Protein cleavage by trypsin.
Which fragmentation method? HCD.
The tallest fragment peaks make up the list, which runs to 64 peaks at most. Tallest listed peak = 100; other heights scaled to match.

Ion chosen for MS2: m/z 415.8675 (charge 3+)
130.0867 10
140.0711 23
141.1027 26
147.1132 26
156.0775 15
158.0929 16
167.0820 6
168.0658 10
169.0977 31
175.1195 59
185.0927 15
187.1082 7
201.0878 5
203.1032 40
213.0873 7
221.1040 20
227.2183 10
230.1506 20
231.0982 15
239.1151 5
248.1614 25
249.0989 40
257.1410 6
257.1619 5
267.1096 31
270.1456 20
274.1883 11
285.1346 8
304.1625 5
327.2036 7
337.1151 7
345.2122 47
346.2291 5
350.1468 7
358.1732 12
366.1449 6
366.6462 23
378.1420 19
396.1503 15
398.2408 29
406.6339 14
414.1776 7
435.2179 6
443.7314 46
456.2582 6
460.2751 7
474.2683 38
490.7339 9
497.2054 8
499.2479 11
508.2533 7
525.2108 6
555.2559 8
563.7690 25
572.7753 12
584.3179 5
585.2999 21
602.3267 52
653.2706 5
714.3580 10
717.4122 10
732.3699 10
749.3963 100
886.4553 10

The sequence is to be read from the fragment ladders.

The precursor has m/z 415.8675 and charge 3+, which gives a neutral mass of 1244.581 Da.

y ladder as read from the C-terminus, with water plus a proton (19.018) as the base:
y1 175.1195: +156.1017 = R
y2 274.1883: +99.0688 = V
y4 474.2683: +200.0800 = possibly A + E, or C + P (order not shown)
y5 602.3267: +128.0584 = Q
y6 749.3963: +147.0696 = F
y7 886.4553: +137.0590 = H
Subtract the last y ion from the whole peptide (MH+): 359.13 = a gap, not read here

b ions read from the N-terminal end; the starting point is a proton (1.007):
b2 231.0982: +230.0909 = possibly E + T, or M + V (order not shown)
b4 497.2054: +266.1072 = possibly E + H (order not shown)

The complement of y 886.4553 lies 129.04 from b 231.0982: E

Reading, N- to C-terminus: {230.0909}EHFQ{200.0800}VR (unresolved stretches are given as masses).

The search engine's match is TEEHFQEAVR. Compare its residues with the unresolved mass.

230.0909 = TE (calculated 230.090)
200.0800 = EA (calculated 200.080)
Peptide mass: 1244.579 Da (calculated).

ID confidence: 99%
Peak labels: 175.1195 = y1; 274.1883 = y2; 474.2683 = y4; 602.3267 = y5; 749.3963 = y6; 886.4553 = y7; 443.7314 = y7^2+; 508.2533 = y8^2+; 572.7753 = y9^2+; 231.0982 = b2; 497.2054 = b4; 158.0929 = y1-17; 257.1619 = y2-17; 456.2582 = y4-18; 584.3179 = y5-18; 585.2999 = y5-17; 732.3699 = y6-17; 435.2179 = y7-17^2+; 499.2479 = y8-18^2+; 563.7690 = y9-18^2+; 213.0873 = b2-18; 203.1032 = a2; 201.0878 = internal EA; 239.1151 = internal EH-28; 249.0989 = internal EH-18; 257.1410 = internal HF-28; 267.1096 = internal EH; 285.1346 = internal HF; 378.1420 = internal EEH-18; 396.1503 = internal EEH; 414.1776 = internal EHF